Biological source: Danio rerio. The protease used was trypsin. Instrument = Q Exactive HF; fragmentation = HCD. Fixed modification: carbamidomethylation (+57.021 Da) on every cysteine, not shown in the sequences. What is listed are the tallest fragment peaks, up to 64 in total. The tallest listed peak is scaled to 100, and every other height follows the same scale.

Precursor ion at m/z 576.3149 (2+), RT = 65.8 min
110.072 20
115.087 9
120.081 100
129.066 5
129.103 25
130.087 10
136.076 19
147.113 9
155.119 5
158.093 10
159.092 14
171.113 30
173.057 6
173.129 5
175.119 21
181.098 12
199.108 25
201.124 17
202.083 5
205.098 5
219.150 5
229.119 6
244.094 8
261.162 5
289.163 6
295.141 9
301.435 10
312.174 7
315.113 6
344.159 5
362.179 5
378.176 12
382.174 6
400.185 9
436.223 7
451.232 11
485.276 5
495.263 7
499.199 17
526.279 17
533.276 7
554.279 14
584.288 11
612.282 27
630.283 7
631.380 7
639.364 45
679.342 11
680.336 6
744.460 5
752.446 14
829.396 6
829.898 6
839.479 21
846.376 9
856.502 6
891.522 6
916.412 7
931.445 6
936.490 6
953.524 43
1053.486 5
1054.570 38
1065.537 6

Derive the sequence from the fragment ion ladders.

With m/z 576.3149 and charge 2+, the precursor has a neutral mass of 1150.615 Da.

y ions, from the C-terminus, starting at water plus a proton (19.018):
y1 175.119: +156.101 = R
y(n) 526.279: +351.160 = a gap, left open
y(n) 639.364: +113.085 = L/I
y(n) 752.446: +113.082 = L/I
y(n) 839.479: +87.033 = S
y(n) 953.524: +114.045 = N
y(n) 1054.570: +101.046 = T
Delta mass, final y ion to intact peptide (MH+): 97.05 = P

Series: b; read from: N-terminus; start: a proton (1.007):
b2 199.108: +198.101 = possibly P + T (order not shown)
b4 400.185: +201.077 = possibly N + S (order not shown)

Partial sequence: PTNSLL[351.160 Da]R. Read L as L or I.

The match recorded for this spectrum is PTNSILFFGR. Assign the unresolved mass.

351.160 Da is FFG, whose residues add up to 351.158.
Whole peptide: calculated 1150.613 Da, measured 1150.615.

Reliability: 0.99
Fragment annotation:
120.081,immonium F
158.093,y1-NH3
171.113,a2
173.129,internal SI-CO
175.119,y1
181.098,b2-H2O
199.108,b2
201.124,internal SI
202.083,internal NS
205.098,internal FG
261.162,internal LF
295.141,b3-H2O
382.174,b4-H2O
400.185,b4
526.279,y4
639.364,y5
752.446,y6
839.479,y7
936.490,y8-NH3
953.524,y8
1054.570,y9